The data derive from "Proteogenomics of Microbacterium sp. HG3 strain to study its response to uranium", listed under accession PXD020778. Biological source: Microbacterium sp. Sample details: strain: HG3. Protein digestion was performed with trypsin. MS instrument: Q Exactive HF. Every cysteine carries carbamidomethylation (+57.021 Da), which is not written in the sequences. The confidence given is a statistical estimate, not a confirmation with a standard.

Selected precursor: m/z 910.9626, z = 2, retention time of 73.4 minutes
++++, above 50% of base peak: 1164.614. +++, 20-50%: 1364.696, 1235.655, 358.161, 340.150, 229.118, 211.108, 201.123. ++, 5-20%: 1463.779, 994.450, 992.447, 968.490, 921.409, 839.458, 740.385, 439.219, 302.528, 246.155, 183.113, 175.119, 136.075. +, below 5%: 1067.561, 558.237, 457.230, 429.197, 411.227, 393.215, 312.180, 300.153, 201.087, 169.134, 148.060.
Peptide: EVEVEAPVEVEWLHR, confident, 99%
Mods: none
Calculated monoisotopic mass: 1819.9105 Da
Precursor mass error: +0.1 ppm
Intensity explained: 84%
Backbone bonds with an ion: 11 of 14
Precursor neutral mass: 1819.911 Da
Explained peaks: y(1) at 175.119, internal EA at 201.087, a(2) at 201.123, b(2)-18 at 211.108, b(2) at 229.118, internal VEA at 300.153, y(2) at 312.180, b(3)-18 at 340.150, b(3) at 358.161, internal EVEA at 429.197, b(4)-18 at 439.219, b(4) at 457.230, y(5) at 740.385, y(6) at 839.458, y(7) at 968.490, y(8) at 1067.561, y(9) at 1164.614, y(10) at 1235.655, y(11) at 1364.696, y(12) at 1463.779